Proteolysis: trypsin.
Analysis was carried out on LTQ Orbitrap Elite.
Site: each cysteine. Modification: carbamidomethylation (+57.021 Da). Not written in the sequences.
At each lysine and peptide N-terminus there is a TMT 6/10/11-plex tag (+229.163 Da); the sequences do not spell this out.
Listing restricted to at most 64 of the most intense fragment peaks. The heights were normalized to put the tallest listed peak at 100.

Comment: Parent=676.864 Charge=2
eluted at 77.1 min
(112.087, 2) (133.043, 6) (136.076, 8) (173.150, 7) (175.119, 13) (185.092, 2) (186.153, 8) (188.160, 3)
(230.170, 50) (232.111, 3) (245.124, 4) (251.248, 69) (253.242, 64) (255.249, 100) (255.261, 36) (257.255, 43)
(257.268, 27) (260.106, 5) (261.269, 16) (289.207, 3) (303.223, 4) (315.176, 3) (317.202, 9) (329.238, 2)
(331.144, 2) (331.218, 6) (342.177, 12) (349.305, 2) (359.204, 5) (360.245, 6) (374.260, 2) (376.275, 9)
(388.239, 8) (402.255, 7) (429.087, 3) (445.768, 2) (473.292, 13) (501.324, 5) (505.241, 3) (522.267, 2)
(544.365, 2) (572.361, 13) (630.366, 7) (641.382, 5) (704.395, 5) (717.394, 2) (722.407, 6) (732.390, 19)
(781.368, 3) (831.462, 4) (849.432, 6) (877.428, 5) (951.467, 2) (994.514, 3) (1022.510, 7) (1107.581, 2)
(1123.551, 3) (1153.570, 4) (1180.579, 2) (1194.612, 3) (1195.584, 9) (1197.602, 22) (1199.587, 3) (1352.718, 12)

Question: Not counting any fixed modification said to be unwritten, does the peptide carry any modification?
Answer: No, none.

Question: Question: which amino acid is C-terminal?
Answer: The residue is arginine (R).

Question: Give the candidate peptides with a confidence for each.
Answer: TAAVCVYPSR
Confidence in the match: 99%

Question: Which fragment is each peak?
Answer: immonium R-NH3 (112.087); immonium C(cam) (133.043); immonium Y (136.076); y1 (175.119); tag ion (230.170); y2-NH3 (245.124); a1 (303.223); b1 (331.218); y3-NH3 (342.177); y3 (359.204); a2 (374.260); b2 (402.255); b3 (473.292); y4-NH3 (505.241); y4 (522.267); a4 (544.365); b4 (572.361); a5 (704.395); b5 (732.390); y6 (781.368); b6 (831.462); y8 (951.467); b7 (994.514); y9 (1022.510); prec (1352.718)

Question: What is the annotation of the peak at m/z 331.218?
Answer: The peak at m/z 331.218 is b1: the first residue (T), charge 1+.

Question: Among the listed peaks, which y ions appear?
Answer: y1, y3, y4, y6, y8 and y9.